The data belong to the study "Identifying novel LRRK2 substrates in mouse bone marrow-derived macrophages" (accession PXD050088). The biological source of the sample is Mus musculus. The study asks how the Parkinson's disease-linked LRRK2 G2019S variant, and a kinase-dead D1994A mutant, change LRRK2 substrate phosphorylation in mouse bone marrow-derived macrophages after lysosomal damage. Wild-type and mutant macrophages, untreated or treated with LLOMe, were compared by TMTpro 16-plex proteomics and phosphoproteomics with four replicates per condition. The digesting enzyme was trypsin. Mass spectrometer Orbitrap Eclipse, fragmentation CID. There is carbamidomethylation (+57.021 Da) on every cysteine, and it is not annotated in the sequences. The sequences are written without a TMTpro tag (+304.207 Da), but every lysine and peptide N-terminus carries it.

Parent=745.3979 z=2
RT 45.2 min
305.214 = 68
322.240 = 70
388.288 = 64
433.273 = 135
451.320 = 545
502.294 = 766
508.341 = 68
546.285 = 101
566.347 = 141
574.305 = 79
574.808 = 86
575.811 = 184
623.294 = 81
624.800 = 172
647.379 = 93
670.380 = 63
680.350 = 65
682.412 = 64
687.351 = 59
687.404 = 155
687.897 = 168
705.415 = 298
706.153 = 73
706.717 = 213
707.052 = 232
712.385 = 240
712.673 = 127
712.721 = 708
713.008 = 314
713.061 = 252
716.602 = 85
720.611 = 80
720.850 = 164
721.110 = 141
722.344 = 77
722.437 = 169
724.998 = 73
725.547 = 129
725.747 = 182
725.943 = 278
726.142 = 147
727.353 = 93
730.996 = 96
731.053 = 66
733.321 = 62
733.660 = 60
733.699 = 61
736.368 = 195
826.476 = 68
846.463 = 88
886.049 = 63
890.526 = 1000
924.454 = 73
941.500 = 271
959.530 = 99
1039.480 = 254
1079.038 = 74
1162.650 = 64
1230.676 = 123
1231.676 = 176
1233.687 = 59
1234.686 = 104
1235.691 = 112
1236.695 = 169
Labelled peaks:
451.32 → y1 +K
566.35 → y2 +D
722.44 → y4 +GV
890.53 → y6 +PA
433.27 → b1 +Q
924.45 → b6
1039.48 → b7 +D
705.42 → y4-NH3
502.29 → b2-H3PO4
670.38 → b4-H3PO4
826.48 → b6-H3PO4
941.50 → b7-H3PO4
305.21 → intact tag
Shortlist:
#1 QS(ph)PAGVDK, probability 99%
Molecular formula: C49[13C]14H107N12[15N]4O22P | Calculated mass: 1488.7835 Da | Error: -1.5 ppm | Matched intensity: 36% | Cleavages seen: 5 of 7 | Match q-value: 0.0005 | Organism: Mus musculus